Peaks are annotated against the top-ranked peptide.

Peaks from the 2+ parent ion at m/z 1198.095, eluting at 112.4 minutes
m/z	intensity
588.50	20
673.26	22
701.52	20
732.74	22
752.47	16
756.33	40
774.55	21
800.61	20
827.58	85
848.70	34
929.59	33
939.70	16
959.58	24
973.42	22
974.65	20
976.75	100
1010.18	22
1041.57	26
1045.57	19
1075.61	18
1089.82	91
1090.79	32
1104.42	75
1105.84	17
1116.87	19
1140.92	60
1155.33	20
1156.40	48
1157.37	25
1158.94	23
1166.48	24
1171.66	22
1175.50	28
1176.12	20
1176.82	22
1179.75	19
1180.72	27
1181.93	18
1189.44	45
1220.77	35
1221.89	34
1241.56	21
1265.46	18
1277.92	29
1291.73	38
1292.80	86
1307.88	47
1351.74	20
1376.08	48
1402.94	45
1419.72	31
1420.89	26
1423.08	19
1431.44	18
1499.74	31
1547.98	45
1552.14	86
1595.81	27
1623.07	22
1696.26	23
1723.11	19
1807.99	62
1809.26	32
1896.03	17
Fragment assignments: y_6 588.50 | b_6 673.26 | y_7 701.52 | b_7-H2O 756.33 | b_7 774.55 | b_8-H2O 827.58 | y_8 848.70 | y_9-NH3 959.58 | b_9 973.42 | y_9 976.75 | y_10 1089.82 | y_10 iso1 1090.79 | b_10 1104.42 | b_11 1175.50 | precursor-H2O^2+ 1189.44 | y_11 1220.77 | y_12 1291.73 | b_13 1419.72 | b_13 iso1 1420.89 | y_13 1423.08 | b_14 1547.98 | y_16 1723.11 | b_16 1807.99
Sequence: (cam)-VAMQDATAQMAMLQFISSGLPK (35%); other (65%)
Observed mass: 2394.175 Da

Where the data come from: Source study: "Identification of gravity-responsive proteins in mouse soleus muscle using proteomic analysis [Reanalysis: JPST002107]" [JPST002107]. The specimen is from Mus musculus. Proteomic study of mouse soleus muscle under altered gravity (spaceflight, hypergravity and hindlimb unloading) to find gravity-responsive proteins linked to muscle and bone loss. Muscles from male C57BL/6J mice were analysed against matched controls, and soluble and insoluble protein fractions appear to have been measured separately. Sample details: strain: C57BL/6J; material: soleus muscle; treatment: hypergravity. Peptides were generated by digestion with trypsin. The instrument in this experiment was LTQ Orbitrap Elite. Fragment tolerance: 0.5 m/z.